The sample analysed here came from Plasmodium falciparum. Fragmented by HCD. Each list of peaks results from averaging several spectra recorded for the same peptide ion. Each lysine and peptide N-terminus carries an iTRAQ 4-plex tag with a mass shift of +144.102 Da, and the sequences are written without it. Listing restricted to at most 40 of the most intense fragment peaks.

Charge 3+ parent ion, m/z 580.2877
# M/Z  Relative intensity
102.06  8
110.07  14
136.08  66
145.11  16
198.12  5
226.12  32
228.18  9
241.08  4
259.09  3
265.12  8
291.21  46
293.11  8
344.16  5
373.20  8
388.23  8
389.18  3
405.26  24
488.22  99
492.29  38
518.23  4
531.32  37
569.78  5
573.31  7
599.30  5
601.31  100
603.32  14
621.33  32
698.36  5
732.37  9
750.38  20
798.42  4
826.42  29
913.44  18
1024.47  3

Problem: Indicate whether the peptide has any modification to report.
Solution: No reportable modification.

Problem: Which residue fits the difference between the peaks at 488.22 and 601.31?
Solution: gap=113.09; residue=leucine or isoleucine (L/I); residue mass=113.08

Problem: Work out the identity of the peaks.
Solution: y1 +K at 291.21, y2 +N at 405.26, y3 +S at 492.29, y4 +E at 621.33, y5 +E at 750.38, y6 +Y at 913.44, y8++ +PQ at 569.78, b2 +NN at 373.20, b3 +D at 488.22, b4 +L at 601.31, b5 +P at 698.36, b6 +Q at 826.42, y2-NH3 at 388.23, y4-H2O at 603.32, y5-H2O at 732.37, y7-NH3 at 1024.47, a4 at 573.31, a6 at 798.42, internal-PQ-CO at 198.12, internal-PQ at 226.12, internal-EE-H2O at 241.08, internal-EE at 259.09, internal-YE-CO at 265.12, internal-YE at 293.11, internal-PQY at 389.18, internal-PQYE at 518.23, immonium E at 102.06, immonium Y at 136.08, cleaved tag at 145.11

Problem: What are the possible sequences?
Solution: NNDLPQYEESNK (99%)